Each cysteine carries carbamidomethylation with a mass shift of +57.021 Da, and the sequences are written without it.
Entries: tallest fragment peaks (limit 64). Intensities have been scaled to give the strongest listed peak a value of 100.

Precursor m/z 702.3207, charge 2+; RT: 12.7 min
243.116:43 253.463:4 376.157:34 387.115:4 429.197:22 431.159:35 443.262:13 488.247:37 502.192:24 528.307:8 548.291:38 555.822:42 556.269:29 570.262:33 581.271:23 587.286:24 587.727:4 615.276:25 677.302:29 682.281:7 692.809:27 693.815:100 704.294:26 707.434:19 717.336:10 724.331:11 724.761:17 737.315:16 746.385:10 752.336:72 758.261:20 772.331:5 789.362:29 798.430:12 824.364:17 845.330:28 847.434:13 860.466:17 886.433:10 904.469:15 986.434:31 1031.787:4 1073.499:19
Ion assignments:
| m/z | ion |
|---|---|
| 581.271 | y4 |
| 789.362 | y6 +HA |
| 431.159 | b3 +WED |
| 502.192 | b4 +A |
| 615.276 | b5 +L |
| 752.336 | b6 +H |
| 986.434 | b8 +AY |
| 772.331 | y6-NH3 |
| 587.286 | a5 |
| 429.197 | internal EDAL |
Match: WEDALHAYNER
Confidence: near certain, 99%
Next best: none in contention
Molecular formula: C62H86N18O20 | Theoretical neutral mass: 1402.6266 Da | Intensity explained: 29% | Cleavages seen: 6 of 10 | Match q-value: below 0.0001 | Protein: Serine/threonine-protein kinase TOR1 (TOR1, P35169) | Location: 1404-1414 | Precursor neutral mass: 1402.627 Da

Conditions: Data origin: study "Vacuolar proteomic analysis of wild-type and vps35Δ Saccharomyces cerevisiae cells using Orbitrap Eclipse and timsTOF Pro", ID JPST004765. Derived from Saccharomyces cerevisiae. Sample conditions: strain: BY4741; material: isolated vacuoles; genotype: wild type; time: stationary phase. Protein digestion was performed with trypsin.